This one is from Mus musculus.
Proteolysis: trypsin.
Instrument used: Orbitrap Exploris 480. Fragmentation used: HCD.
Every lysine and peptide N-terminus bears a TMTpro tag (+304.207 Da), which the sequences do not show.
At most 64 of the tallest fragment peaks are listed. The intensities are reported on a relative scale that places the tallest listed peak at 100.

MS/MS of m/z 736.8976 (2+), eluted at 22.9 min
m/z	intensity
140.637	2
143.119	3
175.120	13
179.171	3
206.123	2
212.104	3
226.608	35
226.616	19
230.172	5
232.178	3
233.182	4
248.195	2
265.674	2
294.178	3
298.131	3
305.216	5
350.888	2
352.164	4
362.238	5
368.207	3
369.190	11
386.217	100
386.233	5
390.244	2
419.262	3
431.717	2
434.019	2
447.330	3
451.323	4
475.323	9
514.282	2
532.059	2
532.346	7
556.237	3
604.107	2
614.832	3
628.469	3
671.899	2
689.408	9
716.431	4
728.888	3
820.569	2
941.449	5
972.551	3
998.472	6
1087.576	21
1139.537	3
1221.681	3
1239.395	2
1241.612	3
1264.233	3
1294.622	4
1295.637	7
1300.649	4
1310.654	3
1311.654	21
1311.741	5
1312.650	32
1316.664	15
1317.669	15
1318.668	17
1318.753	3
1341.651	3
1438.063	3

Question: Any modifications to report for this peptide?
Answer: No, nothing to report.

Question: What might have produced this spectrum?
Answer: GLGPSQQDPNR
Confidence in the match: 99%

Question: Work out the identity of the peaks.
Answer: 175.120 y1, 305.216 cleaved tag, 362.238 b1, 368.207 y3-H2O, 369.190 y3-NH3, 386.217 y3, 447.330 a2, 475.323 b2, 532.346 b3, 556.237 internal-PSQQD, 716.431 b5, 941.449 y8, 972.551 b7, 998.472 y9, 1087.576 b8